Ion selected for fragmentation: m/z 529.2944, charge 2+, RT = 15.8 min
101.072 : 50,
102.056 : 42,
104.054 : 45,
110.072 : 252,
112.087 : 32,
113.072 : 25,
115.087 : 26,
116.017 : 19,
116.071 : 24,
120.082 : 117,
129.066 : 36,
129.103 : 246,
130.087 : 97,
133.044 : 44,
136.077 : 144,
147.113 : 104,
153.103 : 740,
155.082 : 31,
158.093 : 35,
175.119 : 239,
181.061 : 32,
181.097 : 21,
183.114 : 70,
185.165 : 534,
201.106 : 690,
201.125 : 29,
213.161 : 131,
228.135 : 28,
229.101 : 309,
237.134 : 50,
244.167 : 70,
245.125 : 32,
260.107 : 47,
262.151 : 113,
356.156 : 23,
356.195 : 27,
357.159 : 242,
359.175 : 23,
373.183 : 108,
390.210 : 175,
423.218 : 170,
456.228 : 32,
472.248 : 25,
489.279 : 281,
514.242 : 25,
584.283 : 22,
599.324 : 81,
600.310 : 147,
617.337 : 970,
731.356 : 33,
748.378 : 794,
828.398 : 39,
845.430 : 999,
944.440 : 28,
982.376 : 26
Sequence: VLPMQVQSR (99%)
Elemental formula: C45H80N14O13S | Calculated monoisotopic mass: 1056.5750 Da | Mass error: -0.7 ppm | Explained intensity: 74% | Cleavages seen: 7 of 8 | Taxon: Homo sapiens | Order taken from the database: V1-L2
Ion assignments:
101.072 : 50 (immonium Q),
102.056 : 42 (n/a),
104.054 : 45 (immonium M),
110.072 : 252 (n/a),
112.087 : 32 (immonium R-NH3),
113.072 : 25 (n/a),
115.087 : 26 (n/a),
116.017 : 19 (n/a),
116.071 : 24 (n/a),
120.082 : 117 (n/a),
129.066 : 36 (n/a),
129.103 : 246 (n/a),
130.087 : 97 (n/a),
133.044 : 44 (n/a),
136.077 : 144 (n/a),
147.113 : 104 (n/a),
153.103 : 740 (n/a),
155.082 : 31 (n/a),
158.093 : 35 (y1-NH3),
175.119 : 239 (y1),
181.061 : 32 (n/a),
181.097 : 21 (n/a),
183.114 : 70 (n/a),
185.165 : 534 (a2),
201.106 : 690 (int(PM-CO)),
201.125 : 29 (n/a),
213.161 : 131 (b2),
228.135 : 28 (int(QV)),
229.101 : 309 (int(PM)),
237.134 : 50 (n/a),
244.167 : 70 (n/a),
245.125 : 32 (y2-NH3),
260.107 : 47 (int(MQ)),
262.151 : 113 (y2),
356.156 : 23 (n/a),
356.195 : 27 (int(QVQ)),
357.159 : 242 (int(PMQ)),
359.175 : 23 (int(MQV)),
373.183 : 108 (y3-NH3),
390.210 : 175 (y3),
423.218 : 170 (y7^2),
456.228 : 32 (int(PMQV)),
472.248 : 25 (y4-NH3),
489.279 : 281 (y4),
514.242 : 25 (n/a),
584.283 : 22 (int(PMQVQ)),
599.324 : 81 (y5-H2O),
600.310 : 147 (y5-NH3),
617.337 : 970 (y5),
731.356 : 33 (y6-NH3),
748.378 : 794 (y6),
828.398 : 39 (y7-NH3),
845.430 : 999 (y7),
944.440 : 28 (n/a),
982.376 : 26 (n/a)

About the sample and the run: The sample was sourced from Homo sapiens. enzyme=trypsin. The fragmentation method was HCD.